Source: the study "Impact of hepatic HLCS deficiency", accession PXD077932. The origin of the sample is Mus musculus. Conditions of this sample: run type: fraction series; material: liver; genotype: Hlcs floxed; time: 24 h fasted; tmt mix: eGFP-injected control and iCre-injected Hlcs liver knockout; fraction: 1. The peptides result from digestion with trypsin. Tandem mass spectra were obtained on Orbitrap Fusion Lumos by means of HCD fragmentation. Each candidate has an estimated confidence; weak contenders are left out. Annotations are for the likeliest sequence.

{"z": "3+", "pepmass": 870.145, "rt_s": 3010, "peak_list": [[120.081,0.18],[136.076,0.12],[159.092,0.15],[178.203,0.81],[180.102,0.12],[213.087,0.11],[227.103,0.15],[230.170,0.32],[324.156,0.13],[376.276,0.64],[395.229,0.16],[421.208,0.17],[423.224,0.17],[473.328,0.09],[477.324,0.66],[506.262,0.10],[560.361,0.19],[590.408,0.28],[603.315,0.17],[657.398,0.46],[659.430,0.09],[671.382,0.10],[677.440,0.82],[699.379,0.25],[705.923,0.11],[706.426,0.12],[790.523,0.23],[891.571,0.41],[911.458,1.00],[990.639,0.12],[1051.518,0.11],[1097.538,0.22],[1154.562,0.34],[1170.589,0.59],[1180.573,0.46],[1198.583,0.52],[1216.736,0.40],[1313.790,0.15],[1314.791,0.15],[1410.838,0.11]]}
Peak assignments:
- y1 +K[TMT6plex], 376.28
- y2 +T, 477.32
- y3 +L, 590.41
- y4 +S, 677.44
- y5 +L, 790.52
- y6 +T, 891.57
- y7 +V, 990.64
- y9 +PE, 1216.74
- y10 +P, 1313.79
- y10²⁺, 657.40
- y11 +P, 1410.84
- y11²⁺, 705.92
- b6, 699.38
- b8 +PD, 911.46
- b9 +W, 1097.54
- b10 +T, 1198.58
- y4-H2O, 659.43
- b2-NH3²⁺, 120.08
- b10-H2O, 1180.57
- a6, 671.38
- a10, 1170.59
- internal-PD, 213.09
- internal-PE, 227.10
- internal-PPE, 324.16
- internal-PPPE, 421.21
- internal-PPEV, 423.22
- W immonium, 159.09
- whole tag, 230.17
- y11²⁺+i, 706.43
- y10+i, 1314.79
Likeliest peptide: VREVSQPDWTPPPEVTLSLTK[TMT6plex] [0.99]
Backbone bonds with an ion: 13 of 20 | Organism: Mus musculus | Observed mass: 2607.413 Da